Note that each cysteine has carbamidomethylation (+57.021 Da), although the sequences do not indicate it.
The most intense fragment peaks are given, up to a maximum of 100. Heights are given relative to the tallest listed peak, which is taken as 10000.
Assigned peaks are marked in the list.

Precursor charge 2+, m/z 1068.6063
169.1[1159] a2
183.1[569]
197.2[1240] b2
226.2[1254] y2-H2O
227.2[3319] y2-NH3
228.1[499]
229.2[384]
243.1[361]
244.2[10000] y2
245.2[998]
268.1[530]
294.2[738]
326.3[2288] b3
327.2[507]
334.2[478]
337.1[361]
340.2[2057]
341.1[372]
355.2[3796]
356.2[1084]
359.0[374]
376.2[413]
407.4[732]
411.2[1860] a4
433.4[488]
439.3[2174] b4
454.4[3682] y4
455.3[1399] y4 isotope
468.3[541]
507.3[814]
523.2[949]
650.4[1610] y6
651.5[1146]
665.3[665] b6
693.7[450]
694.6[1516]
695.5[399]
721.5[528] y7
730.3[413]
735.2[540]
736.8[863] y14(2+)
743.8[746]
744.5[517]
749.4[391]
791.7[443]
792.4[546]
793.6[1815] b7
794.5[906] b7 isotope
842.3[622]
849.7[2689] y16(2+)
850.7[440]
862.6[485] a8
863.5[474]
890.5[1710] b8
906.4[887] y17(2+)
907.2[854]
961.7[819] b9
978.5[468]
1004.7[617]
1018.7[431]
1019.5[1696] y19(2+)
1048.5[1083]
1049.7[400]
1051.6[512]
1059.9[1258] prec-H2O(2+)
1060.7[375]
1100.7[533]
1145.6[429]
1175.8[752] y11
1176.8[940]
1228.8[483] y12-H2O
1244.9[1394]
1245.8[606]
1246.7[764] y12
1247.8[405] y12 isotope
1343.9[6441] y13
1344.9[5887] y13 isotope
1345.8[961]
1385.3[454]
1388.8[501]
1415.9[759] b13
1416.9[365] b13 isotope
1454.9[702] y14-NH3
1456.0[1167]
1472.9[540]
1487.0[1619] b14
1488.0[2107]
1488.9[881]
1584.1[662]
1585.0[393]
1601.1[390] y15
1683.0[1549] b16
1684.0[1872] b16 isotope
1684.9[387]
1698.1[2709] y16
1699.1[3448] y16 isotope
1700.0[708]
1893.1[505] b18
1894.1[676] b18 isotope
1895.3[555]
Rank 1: VPELPEKPAPEEVAPVPIPK
Assignment confidence: secure, 99%
Mods: none
Molecular formula: C100H162N22O29
Calculated monoisotopic mass: 2135.1878 Da
Mass error: +4.8 ppm
Bonds covered: 13 of 19
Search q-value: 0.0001
Taxon: Homo sapiens
Residues the ladder does not order: P10-V13, P15-V16, P17-I18, P19-K20

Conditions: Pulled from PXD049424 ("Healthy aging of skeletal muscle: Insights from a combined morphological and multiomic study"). The sample derives from Homo sapiens. Experimental condition: material: skeletal muscle biopsy; clinical group: healthy (no neuromuscular disorder); extract: whole tissue protein lysate, tryptic digest. The digestion used trypsin. Data were collected with HCD fragmentation on Orbitrap Fusion Lumos. Low-resolution MS/MS; allow 0.5 m/z on fragment masses.